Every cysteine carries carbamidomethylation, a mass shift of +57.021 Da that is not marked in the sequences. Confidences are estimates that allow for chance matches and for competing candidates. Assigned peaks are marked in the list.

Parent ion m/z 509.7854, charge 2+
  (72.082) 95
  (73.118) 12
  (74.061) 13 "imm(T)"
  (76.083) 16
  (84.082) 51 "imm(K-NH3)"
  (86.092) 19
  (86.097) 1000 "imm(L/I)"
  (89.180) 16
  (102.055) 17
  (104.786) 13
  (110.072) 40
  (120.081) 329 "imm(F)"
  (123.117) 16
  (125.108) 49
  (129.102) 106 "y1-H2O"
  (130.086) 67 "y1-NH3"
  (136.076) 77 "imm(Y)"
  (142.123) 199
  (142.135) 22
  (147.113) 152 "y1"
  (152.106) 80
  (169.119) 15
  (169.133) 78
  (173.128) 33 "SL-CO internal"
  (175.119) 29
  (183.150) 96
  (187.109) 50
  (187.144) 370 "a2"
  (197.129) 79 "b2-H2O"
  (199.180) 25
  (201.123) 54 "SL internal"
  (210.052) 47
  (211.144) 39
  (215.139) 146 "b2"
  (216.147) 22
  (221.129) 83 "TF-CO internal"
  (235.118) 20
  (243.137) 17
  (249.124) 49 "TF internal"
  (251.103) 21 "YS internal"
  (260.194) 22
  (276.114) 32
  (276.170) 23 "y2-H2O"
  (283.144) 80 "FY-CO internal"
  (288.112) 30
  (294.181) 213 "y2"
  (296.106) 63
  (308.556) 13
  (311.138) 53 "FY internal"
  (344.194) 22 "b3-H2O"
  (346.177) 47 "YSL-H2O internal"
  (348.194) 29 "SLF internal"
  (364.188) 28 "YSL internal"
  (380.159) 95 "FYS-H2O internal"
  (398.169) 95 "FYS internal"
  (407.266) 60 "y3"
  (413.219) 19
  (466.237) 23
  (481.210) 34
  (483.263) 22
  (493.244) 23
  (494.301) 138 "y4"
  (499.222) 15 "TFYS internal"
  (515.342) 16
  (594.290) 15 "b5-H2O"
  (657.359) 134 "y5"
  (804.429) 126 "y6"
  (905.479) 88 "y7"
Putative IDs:
* LTFYSLFK, high, 99%
Modified residues: none | Molecular formula: C52H75N9O12 | Calculated mass: 1017.5535 Da | Error: +2.7 ppm | Cleavages seen: 7 of 7 | From protein: Acyl-CoA-binding protein homolog 3 (acbp-3, Q20507) | Species: Caenorhabditis elegans | Neutral mass: 1017.556 Da | Order not fixed by the main ion series: none

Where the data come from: Species in the dataset: Caenorhabditis elegans and Homo sapiens. Protein digestion was performed with trypsin. Instrument: Q Exactive HF (fragmentation by HCD).